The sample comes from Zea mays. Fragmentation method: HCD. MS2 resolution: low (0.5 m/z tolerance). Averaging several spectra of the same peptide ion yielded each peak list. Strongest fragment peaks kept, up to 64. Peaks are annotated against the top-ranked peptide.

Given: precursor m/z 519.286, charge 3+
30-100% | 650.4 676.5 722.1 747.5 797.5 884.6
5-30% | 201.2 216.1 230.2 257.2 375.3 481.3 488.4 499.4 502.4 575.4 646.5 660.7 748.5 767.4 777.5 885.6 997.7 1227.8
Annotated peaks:
747.5: y7
884.6: y8
722.1: y13^2
676.5: y6
885.6: y8 13C
997.7: y9
748.5: y7 13C
575.4: y5
201.2: b2
499.4: y9^2
375.3: y3
1227.8: y11
488.4: y4
Top hit: LSQTEIHATSLISR, 0.99
Bond coverage: 10 of 13 | Stretches of unproven order: T4-E5, I12-R14